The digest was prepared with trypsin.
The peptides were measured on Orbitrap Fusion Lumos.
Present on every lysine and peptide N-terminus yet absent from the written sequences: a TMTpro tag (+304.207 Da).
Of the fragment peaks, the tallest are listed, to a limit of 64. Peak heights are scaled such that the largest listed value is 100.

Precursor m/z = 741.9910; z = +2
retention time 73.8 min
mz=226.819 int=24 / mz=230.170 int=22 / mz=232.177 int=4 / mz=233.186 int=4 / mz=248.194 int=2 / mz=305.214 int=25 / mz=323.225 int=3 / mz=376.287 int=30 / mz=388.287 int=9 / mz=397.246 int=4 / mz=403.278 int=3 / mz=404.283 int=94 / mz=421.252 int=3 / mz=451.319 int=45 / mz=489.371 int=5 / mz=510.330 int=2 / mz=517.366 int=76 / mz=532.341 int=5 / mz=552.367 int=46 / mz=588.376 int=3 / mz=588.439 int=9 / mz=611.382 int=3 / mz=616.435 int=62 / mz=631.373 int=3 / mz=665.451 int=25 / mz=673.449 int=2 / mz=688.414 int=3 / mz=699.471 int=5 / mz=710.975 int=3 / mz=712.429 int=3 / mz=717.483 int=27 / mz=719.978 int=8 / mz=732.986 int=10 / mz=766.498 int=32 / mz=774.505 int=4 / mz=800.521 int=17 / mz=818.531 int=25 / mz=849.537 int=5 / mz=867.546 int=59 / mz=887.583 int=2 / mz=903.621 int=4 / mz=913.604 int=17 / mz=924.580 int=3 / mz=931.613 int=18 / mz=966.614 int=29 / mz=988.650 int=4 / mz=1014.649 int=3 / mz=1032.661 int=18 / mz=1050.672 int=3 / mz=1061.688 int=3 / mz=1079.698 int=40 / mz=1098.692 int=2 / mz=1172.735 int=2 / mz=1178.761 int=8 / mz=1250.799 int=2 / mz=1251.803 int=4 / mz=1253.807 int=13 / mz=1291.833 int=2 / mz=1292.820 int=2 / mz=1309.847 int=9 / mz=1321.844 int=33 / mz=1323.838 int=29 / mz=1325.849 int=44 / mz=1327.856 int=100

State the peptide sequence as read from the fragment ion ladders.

At charge 2+, a precursor m/z of 741.9910 gives a neutral mass of 1481.967 Da.

y-ion series, C-terminus onward, starting at 19.018 (water plus a proton):
y1 451.319: +432.301 = K(+304.21)
y2 552.367: +101.048 = T
y3 665.451: +113.084 = L/I
y4 766.498: +101.047 = T
y5 867.546: +101.048 = T
y6 966.614: +99.068 = V
y7 1079.698: +113.084 = L/I
Gap between the last y ion and the whole peptide (MH+): 403.28 = V with the terminal +304.21

b series, N-terminal end first, starting from the mass of a proton (1.007):
b1 404.283: +403.276 = V with the terminal +304.21
b2 517.366: +113.083 = L/I
b3 616.435: +99.069 = V
b4 717.483: +101.048 = T
b5 818.531: +101.048 = T
b6 931.613: +113.082 = L/I
b7 1032.661: +101.048 = T
MH+ - H2O - last b ion: 432.30 = K(+304.21)

The sequence assigned to this spectrum is VLVTTLTK, and its computed mass is 1481.968 Da. Note that the steps do not separate L from I.

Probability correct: 0.99
Fragment assignments:
451.319: y_1
552.367: y_2
665.451: y_3
766.498: y_4
867.546: y_5
966.614: y_6
1079.698: y_7
404.283: b_1
517.366: b_2
616.435: b_3
717.483: b_4
818.531: b_5
931.613: b_6
1032.661: b_7
849.537: y_5-H2O
1061.688: y_7-H2O
699.471: b_4-H2O
800.521: b_5-H2O
913.604: b_6-H2O
1014.649: b_7-H2O
376.287: a_1
489.371: a_2
588.439: a_3
903.621: a_6
732.986: p-H2O++
305.214: whole tag